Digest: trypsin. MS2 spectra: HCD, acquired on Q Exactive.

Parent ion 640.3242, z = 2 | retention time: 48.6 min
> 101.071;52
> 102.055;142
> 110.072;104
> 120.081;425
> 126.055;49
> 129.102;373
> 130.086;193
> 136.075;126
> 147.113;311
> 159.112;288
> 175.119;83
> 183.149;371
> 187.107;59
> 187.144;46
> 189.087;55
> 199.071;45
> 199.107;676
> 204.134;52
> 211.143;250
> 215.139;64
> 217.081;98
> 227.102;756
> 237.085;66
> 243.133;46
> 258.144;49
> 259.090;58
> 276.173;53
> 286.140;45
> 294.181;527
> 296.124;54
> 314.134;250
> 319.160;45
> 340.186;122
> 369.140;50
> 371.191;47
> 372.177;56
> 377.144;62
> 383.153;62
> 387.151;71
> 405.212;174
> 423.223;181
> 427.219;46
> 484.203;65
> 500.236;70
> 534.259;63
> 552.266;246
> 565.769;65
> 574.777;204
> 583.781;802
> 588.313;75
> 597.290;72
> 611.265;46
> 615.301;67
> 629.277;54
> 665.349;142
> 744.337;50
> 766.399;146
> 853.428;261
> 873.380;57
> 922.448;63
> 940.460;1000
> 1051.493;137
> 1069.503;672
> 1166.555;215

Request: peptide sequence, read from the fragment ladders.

For the precursor at m/z 640.3242 in charge state 2+, the neutral mass is 1278.634 Da.

y ions: C-terminus first, starting mass water plus a proton (19.018):
y1 147.113: +128.095 = K
y2 294.181: +147.068 = F
y3 423.223: +129.042 = E
y4 552.266: +129.043 = E
y5 665.349: +113.083 = L/I
y6 766.399: +101.050 = T
y7 853.428: +87.029 = S
y8 940.460: +87.032 = S
y9 1069.503: +129.043 = E
y10 1166.555: +97.052 = P
Remainder from the last y ion to MH+: 113.09 = L/I

Reading the b ions from the N-terminus, with a proton (1.007) as the start:
b2 211.143: +210.136 = a gap that could be L/I + P
b3 340.186: +129.043 = E
b4 427.219: +87.033 = S
b6 615.301: +188.082 = a gap that could be S + T

It matches LPESSTIEEFK, which is 1278.634 Da by calculation. These steps cannot tell L from I.

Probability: 0.99
Labelled peaks:
102.055 → E immonium
120.081 → F immonium
129.102 → y1-H2O
130.086 → y1-NH3
147.113 → y1
183.149 → a2
187.144 → TI-CO internal
189.087 → ST internal
199.071 → ES-H2O internal
199.107 → PE-CO internal
211.143 → b2
215.139 → TI internal
217.081 → ES internal
227.102 → PE internal
243.133 → IE internal
259.090 → EE internal
276.173 → y2-H2O
294.181 → y2
296.124 → PES-H2O internal
314.134 → PES internal
340.186 → b3
372.177 → IEE internal
405.212 → y3-H2O
423.223 → y3
427.219 → b4
534.259 → y4-H2O
552.266 → y4
574.777 → y10-H2O^2+
583.781 → y10^2+
597.290 → b6-H2O
615.301 → b6
665.349 → y5
766.399 → y6
853.428 → y7
922.448 → y8-H2O
940.460 → y8
1051.493 → y9-H2O
1069.503 → y9
1166.555 → y10